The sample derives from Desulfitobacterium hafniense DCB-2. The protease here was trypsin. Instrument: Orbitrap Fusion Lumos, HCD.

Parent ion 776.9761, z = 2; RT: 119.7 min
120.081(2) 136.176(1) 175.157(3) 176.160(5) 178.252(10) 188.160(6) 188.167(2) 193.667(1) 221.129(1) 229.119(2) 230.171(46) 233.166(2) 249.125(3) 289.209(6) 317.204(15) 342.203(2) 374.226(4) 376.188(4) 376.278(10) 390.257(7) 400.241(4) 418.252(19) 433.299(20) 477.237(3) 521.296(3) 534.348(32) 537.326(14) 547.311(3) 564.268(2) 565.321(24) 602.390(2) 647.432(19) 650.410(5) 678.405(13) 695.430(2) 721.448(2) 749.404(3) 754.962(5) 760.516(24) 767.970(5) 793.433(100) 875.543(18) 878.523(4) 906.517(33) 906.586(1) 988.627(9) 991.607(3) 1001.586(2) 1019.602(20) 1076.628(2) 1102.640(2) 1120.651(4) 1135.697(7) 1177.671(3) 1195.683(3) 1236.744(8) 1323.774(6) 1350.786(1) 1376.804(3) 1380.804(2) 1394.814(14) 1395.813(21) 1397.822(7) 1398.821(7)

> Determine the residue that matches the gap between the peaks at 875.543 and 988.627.
The observed gap, 113.084, agrees with the residue mass of leucine or isoleucine (L/I), 113.084.

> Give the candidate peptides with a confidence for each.
1. [TMT6plex]-STFLDIITGK[TMT6plex]: very high

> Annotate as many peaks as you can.
120.081 -> imm F, 221.129 -> internal TF-CO, 229.119 -> internal LD, 230.171 -> cleaved tag, 249.125 -> internal TF, 289.209 -> a1, 317.204 -> b1, 342.203 -> internal LDI, 376.188 -> internal FLD, 376.278 -> y1, 390.257 -> a2, 400.241 -> b2-H2O, 418.252 -> b2, 433.299 -> y2, 477.237 -> internal TFLD, 534.348 -> y3, 537.326 -> a3, 547.311 -> b3-H2O, 565.321 -> b3, 647.432 -> y4, 650.410 -> a4, 678.405 -> b4, 760.516 -> y5, 767.970 -> p-H2O^2, 793.433 -> b5, 875.543 -> y6, 878.523 -> a6, 906.517 -> b6, 988.627 -> y7, 991.607 -> a7, 1001.586 -> b7-H2O, 1019.602 -> b7, 1102.640 -> b8-H2O, 1120.651 -> b8, 1135.697 -> y8, 1177.671 -> b9, 1236.744 -> y9

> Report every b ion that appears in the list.
b1, b2, b3, b4, b5, b6, b7, b8 and b9.

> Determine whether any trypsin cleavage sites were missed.
Zero.

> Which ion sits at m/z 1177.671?
The peak at m/z 1177.671 belongs to b9, i.e. the first 9 residues (STFLDIITG), charge 1+.